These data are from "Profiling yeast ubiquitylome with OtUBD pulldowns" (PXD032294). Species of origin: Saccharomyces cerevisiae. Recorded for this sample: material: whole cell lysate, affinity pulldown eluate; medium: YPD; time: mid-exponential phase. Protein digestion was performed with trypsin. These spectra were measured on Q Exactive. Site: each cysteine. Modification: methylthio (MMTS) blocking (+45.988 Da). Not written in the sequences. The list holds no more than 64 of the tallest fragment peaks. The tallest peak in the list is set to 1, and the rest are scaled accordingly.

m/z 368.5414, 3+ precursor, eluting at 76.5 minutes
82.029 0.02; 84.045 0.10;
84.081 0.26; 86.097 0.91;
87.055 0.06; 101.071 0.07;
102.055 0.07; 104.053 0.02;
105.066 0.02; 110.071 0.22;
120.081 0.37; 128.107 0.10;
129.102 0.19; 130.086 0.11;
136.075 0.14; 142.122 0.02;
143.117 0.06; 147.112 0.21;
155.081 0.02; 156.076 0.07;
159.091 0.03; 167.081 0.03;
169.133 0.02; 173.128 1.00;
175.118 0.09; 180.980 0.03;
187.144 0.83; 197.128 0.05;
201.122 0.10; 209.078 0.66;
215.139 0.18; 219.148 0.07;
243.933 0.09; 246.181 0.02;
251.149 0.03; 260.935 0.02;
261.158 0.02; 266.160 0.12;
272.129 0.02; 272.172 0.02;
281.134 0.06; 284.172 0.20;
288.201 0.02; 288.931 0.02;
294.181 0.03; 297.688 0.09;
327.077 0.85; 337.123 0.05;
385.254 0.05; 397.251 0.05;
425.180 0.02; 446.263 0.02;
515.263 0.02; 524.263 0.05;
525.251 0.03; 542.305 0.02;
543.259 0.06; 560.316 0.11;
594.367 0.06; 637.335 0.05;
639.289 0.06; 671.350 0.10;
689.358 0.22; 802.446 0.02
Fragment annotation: 173.128 is a2, 86.097 is immonium L/I, 84.081 is immonium K-17, 110.071 is immonium H, 689.358 is y5, 147.112 is y1, 284.172 is y2, 129.102 is y1-18, 136.075 is immonium Y, 266.160 is y2-18, 130.086 is y1-17, 560.316 is y4, 201.122 is b2, 84.045 is immonium E-18, 671.350 is y5-18, 102.055 is immonium E, 397.251 is y3, 802.446 is y6, 542.305 is y4-18
Shortlist:
  SITLEYIHK (secure)
Modified residues: none
Molecular formula: C51H82N12O15
Theoretical neutral mass: 1102.6023 Da
Precursor mass error: +0.1 ppm
Share of listed intensity explained: 47%
Bonds covered: 7 of 8
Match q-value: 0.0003
Precursor neutral mass: 1102.602 Da
Order taken from the database: S1-I2